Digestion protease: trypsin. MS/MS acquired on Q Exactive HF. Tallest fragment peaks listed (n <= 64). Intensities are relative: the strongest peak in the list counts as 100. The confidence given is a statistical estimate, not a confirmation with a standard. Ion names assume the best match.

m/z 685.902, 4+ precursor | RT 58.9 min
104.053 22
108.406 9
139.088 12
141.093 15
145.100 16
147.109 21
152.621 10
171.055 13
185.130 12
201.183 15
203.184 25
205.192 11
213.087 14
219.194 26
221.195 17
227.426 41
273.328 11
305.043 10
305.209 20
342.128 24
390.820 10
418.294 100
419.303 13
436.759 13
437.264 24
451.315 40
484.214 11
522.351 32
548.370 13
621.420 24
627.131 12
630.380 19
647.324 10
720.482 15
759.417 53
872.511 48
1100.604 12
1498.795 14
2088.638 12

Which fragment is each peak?
* 104.05 = imm M
* 213.09 = internal-PD
* 305.21 = tag ion
* 342.13 = internal-PDE
* 418.29 = b(1)
* 451.32 = y(1)
* 522.35 = y(2)
* 621.42 = y(3)
* 630.38 = b(3)
* 720.48 = y(4)
* 759.42 = b(4)
* 1100.60 = b(7)

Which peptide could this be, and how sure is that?
(+304.21)-IPDEIIDMVK(+304.21)EEVVAK(+304.21)
Confidence in the match: secure

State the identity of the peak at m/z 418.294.
At m/z 418.294: b(1), corresponding to the first residue (I), charge 1+.